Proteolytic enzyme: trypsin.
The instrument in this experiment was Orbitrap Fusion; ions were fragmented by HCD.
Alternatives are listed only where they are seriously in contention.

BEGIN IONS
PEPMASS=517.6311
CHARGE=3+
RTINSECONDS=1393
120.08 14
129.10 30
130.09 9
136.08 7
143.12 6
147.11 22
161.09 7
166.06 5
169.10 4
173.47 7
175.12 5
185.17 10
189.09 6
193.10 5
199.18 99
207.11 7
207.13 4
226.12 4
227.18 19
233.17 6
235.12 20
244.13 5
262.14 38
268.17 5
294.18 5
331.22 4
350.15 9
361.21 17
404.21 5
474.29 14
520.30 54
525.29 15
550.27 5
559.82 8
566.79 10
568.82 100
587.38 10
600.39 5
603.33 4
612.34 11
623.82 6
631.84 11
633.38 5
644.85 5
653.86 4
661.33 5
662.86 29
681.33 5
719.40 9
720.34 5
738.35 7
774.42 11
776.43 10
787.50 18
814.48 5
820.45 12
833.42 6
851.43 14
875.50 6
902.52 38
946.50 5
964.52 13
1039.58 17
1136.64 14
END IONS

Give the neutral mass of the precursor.
(m/z − 1.00728) × 3 = 1549.871 Da.

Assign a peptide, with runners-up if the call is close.
LITSPHDSIILVDK 0.99

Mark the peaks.
129.10 y1-H2O
130.09 y1-NH3
147.11 y1
161.09 internal TS-CO
189.09 internal TS
199.18 a2
207.13 internal PH-CO
227.18 b2
235.12 internal PH
244.13 y2-H2O
262.14 y2
350.15 internal PHD
361.21 y3
474.29 y4
520.30 y9++
550.27 internal PHDSI
559.82 y10-H2O++
568.82 y10++
587.38 y5
603.33 y11-H2O++
612.34 y11++
653.86 y12-H2O++
662.86 y12++
719.40 y13++
787.50 y7
833.42 b8-H2O
851.43 b8
902.52 y8
946.50 b9-H2O
964.52 b9
1039.58 y9
1136.64 y10